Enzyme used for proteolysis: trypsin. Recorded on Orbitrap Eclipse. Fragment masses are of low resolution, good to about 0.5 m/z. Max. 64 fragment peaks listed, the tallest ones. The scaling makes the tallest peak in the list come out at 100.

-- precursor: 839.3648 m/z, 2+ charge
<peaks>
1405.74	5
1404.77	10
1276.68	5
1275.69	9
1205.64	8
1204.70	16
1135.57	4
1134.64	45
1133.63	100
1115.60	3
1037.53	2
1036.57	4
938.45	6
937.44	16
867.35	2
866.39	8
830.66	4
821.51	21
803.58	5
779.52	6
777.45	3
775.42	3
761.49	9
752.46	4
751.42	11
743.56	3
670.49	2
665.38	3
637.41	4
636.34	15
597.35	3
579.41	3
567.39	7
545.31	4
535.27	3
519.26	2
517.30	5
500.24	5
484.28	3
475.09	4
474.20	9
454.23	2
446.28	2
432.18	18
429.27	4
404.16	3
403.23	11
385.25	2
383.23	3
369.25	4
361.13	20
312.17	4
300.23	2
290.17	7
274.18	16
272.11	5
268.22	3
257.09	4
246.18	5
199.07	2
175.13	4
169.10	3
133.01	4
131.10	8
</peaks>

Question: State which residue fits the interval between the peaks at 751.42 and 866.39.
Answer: Subtraction gives 114.97, which matches the residue mass of aspartate (D) (115.03).

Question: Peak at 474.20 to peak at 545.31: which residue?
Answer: Between the peaks lies a gap of 71.11, matching alanine (A), for which the residue mass is 71.04.

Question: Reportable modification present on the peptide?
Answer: Yes, record carbamidomethylation on C2 and carbamidomethylation on C13.

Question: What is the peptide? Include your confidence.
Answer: LC(cam)EAAPVADDTAC(cam)ER
Posterior probability: 0.99
Alternative assignments: n/a

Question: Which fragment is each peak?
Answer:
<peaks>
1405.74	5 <y13 13C>
1404.77	10 <y13>
1276.68	5 <y12 13C>
1275.69	9 <y12>
1205.64	8 <y11 13C>
1204.70	16 <y11>
1135.57	4 <n/a>
1134.64	45 <y10 13C>
1133.63	100 <y10>
1115.60	3 <n/a>
1037.53	2 <y9 13C>
1036.57	4 <y9>
938.45	6 <y8 13C>
937.44	16 <y8>
867.35	2 <y7 13C>
866.39	8 <y7>
830.66	4 <n/a>
821.51	21 <n/a>
803.58	5 <n/a>
779.52	6 <n/a>
777.45	3 <n/a>
775.42	3 <n/a>
761.49	9 <n/a>
752.46	4 <y6 13C>
751.42	11 <y6>
743.56	3 <n/a>
670.49	2 <n/a>
665.38	3 <n/a>
637.41	4 <y5 13C>
636.34	15 <y5>
597.35	3 <n/a>
579.41	3 <n/a>
567.39	7 <y10++>
545.31	4 <b5>
535.27	3 <y4>
519.26	2 <n/a>
517.30	5 <n/a>
500.24	5 <n/a>
484.28	3 <n/a>
475.09	4 <b4 13C>
474.20	9 <b4>
454.23	2 <n/a>
446.28	2 <n/a>
432.18	18 <n/a>
429.27	4 <n/a>
404.16	3 <b3 13C>
403.23	11 <b3>
385.25	2 <b3-H2O>
383.23	3 <n/a>
369.25	4 <n/a>
361.13	20 <n/a>
312.17	4 <n/a>
300.23	2 <n/a>
290.17	7 <n/a>
274.18	16 <b2>
272.11	5 <n/a>
268.22	3 <n/a>
257.09	4 <n/a>
246.18	5 <a2>
199.07	2 <n/a>
175.13	4 <y1>
169.10	3 <n/a>
133.01	4 <n/a>
131.10	8 <n/a>
</peaks>

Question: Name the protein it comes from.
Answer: Optic atrophy 3 protein (Opa3) protein (TGME49_254050, A0A125YG82), residues 292 to 306.

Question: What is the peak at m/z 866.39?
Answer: Identity of m/z 866.39: y7 - the last 7 residues (DDTACER), charge 1+.

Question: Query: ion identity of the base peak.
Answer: The peak at m/z 1133.63 belongs to y10, i.e. the last 10 residues (PVADDTACER), charge 1+.

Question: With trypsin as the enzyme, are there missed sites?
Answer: It has none.